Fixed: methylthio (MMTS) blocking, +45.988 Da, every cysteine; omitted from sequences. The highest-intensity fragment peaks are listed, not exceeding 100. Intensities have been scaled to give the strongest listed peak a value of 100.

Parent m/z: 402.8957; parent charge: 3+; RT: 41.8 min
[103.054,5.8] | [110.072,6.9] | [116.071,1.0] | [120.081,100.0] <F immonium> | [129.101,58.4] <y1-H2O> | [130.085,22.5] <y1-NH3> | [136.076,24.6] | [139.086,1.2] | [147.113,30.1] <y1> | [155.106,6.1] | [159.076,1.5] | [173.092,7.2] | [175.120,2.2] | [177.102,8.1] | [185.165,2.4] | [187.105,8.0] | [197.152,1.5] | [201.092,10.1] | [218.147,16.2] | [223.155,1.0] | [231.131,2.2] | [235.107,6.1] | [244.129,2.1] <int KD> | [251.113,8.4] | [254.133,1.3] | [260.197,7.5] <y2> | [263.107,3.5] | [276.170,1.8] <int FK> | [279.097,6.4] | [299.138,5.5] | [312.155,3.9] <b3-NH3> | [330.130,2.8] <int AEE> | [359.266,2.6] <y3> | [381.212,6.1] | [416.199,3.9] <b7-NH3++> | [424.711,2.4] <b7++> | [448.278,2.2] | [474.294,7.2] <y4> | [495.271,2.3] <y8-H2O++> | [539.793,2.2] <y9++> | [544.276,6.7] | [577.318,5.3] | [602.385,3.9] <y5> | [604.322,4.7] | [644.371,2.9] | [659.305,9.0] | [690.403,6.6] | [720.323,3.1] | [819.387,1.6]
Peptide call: KAEEFKDVLK (0.99)
Modifications: none | Calculated monoisotopic mass: 1205.6656 Da | Intensity explained: 58% | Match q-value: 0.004 | From protein: Aspartate ammonia-lyase (aspA, A0A5T2CP69) | Position in protein: 174-183 | Organism: Campylobacter jejuni | Order not shown by the fragments: A2-F5

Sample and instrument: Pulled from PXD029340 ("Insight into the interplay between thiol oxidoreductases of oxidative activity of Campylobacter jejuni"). Species: Campylobacter jejuni subsp. jejuni 81116. Sample conditions: strain: 81116; genome: CP000814; material: cells; extract: periplasmic proteins (osmotic shock, TCA precipitation); medium: BHI with 5% fetal bovine serum; time: 16-18 h; setting: microaerobic, 37 °C. For digestion, trypsin was used. Acquired on Q Exactive.